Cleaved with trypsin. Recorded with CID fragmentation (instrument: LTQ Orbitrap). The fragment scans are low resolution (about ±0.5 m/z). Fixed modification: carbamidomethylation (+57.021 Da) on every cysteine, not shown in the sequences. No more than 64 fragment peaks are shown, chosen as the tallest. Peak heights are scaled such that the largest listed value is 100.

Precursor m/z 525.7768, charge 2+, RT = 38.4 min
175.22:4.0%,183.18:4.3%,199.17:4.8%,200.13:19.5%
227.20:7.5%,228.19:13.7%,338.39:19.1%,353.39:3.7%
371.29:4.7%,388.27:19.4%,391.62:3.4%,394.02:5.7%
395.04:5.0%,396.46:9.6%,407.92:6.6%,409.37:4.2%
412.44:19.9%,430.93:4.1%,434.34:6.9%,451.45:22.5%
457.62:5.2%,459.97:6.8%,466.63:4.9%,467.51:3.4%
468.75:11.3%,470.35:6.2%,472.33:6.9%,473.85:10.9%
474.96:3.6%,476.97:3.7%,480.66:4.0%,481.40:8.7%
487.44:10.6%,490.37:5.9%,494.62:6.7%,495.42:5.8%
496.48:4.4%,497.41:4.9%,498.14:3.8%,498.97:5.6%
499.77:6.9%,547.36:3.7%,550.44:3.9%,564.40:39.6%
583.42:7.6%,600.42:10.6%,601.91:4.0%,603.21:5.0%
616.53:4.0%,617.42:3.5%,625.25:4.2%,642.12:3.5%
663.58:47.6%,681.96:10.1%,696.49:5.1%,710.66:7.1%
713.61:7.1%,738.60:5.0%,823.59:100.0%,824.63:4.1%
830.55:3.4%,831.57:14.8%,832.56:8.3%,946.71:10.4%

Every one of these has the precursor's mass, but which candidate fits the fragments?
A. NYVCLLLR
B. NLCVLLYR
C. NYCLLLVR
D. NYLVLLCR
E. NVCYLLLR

Answer: B (NLCVLLYR).

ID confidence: 0.99
Interpreted peaks:
* 175.22 = y1
* 338.39 = y2
* 451.45 = y3
* 564.40 = y4
* 663.58 = y5
* 823.59 = y6
* 412.44 = y6^2
* 228.19 = b2
* 388.27 = b3
* 487.44 = b4
* 600.42 = b5
* 713.61 = b6
* 434.34 = y3-NH3
* 371.29 = b3-NH3
* 470.35 = b4-NH3
* 583.42 = b5-NH3
* 696.49 = b6-NH3
* 200.13 = a2
* 824.63 = y6+i